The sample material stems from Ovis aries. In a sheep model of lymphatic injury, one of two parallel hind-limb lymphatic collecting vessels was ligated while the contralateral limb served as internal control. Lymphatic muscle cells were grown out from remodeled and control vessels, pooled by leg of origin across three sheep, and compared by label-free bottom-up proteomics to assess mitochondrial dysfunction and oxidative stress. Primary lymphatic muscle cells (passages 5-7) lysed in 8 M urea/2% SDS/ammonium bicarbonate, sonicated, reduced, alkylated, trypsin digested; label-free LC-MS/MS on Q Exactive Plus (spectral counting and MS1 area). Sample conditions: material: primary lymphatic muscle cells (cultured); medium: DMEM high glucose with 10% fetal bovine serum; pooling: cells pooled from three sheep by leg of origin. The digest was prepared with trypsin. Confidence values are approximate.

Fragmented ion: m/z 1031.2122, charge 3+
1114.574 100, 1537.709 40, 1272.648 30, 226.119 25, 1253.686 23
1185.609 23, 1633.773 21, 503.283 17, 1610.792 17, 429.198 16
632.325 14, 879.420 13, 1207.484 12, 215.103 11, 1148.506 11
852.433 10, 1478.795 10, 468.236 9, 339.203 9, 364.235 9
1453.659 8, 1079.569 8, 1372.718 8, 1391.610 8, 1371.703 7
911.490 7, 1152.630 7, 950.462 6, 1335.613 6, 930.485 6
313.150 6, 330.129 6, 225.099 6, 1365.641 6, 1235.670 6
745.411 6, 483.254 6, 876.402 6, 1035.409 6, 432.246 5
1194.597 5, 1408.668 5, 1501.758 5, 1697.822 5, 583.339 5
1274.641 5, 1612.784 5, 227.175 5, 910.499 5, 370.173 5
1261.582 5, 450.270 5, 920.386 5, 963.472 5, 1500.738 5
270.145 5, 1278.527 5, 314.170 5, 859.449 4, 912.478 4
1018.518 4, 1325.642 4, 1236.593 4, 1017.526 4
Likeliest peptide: GGKPGLTVGGSIQTPQLEVSAPSANIEGLEGK
Posterior probability: 90%
Not ruled out: none in contention
PTMs: none; Precursor error: -1.6 ppm; Neutral mass: 3090.615 Da
Fragment ions: y5+ (503.283), y6+ (632.325), y7+ (745.411), y8+ (859.449), y9+ (930.485), y10+ (1017.526), y11+ (1114.574), y12+ (1185.609), y13+ (1272.648), y14+ (1371.703), y15+ (1500.738), b11+ (911.490), b13+ (1152.630), b14+ (1253.686), b16+ (1478.795), b19++ (910.499), y9-H2O+ (912.478), b3-NH3+ (226.119), b14-H2O+ (1235.670), PQL internal (339.203), PSAN internal (370.173), EGLE internal (429.198), PSANI internal (483.254)
Likely co-fragmented peptide: IIHSPLTIC(cam)FPEYTGANK [z=2] - b2+ (227.175), b3+ (364.235), y8+ (879.420), y14+ (1610.792), y15+ (1697.822)